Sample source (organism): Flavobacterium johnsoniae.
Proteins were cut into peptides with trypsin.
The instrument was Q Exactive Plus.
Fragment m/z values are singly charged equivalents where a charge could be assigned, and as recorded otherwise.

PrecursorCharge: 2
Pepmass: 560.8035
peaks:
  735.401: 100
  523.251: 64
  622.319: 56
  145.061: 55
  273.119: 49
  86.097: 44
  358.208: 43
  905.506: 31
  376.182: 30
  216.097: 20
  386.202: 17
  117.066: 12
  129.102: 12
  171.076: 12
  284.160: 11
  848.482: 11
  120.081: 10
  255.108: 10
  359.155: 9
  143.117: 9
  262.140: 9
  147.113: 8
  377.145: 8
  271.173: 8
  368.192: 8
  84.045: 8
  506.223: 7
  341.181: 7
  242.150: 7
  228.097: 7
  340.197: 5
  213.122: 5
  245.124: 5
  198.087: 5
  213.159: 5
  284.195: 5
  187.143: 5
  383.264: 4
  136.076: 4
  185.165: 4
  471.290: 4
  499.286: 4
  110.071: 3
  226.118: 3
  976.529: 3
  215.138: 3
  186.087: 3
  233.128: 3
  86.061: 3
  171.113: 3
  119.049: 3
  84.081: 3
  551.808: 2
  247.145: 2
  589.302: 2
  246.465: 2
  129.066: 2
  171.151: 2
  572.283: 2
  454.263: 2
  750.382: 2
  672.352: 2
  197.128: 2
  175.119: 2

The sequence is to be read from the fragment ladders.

The precursor at m/z 560.8035 with charge 2+ has a neutral mass of 1119.592 Da.

y ladder, starting at 19.018 for water plus a proton, read from the C-terminus:
y1 147.113: +128.095 = K
y2 262.140: +115.027 = D
y3 376.182: +114.042 = N
y4 523.251: +147.069 = F
y5 622.319: +99.068 = V
y6 735.401: +113.082 = L/I
y7 848.482: +113.081 = L/I
y8 905.506: +57.024 = G
Step from the last y ion to MH+: 215.09 = perhaps N + T, or Q + S (order unknown)

In the b series, reading runs from the N-terminus and begins at a proton (1.007):
b2 145.061: +144.054 = perhaps G + S (order unknown)
b3 216.097: +71.036 = A
b4 273.119: +57.022 = G
b5 386.202: +113.083 = L/I
b6 499.286: +113.084 = L/I

Putting the steps together: [144.054]AGLLVFNDK. This is not a full sequence. L is written for L/I.

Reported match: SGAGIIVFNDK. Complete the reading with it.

144.054: SG, 144.053 by calculation
Peptide mass: 1119.592 Da (calculated).

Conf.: almost certain, 99%
Interpreted peaks:
y1	147.113
y2	262.140
y3	376.182
y4	523.251
y5	622.319
y6	735.401
y7	848.482
y8	905.506
b2	145.061
b3	216.097
b4	273.119
b5	386.202
b6	499.286
y1-H2O	129.102
y3-NH3	359.155
y4-NH3	506.223
b3-H2O	198.087
b4-H2O	255.108
b5-H2O	368.192
a2	117.066
a4	245.124
a5	358.208
a6	471.290
int(GA)	129.066
int(GI-CO)	143.117
int(GI)	171.113
int(IV-CO)	185.165
int(GAG)	186.087
int(IV)	213.159
int(AGI)	242.150
int(VF)	247.145
int(GII)	284.195
int(FND)	377.145
int(GIIV)	383.264
imm K-NH3	84.081
imm L/I	86.097
imm F	120.081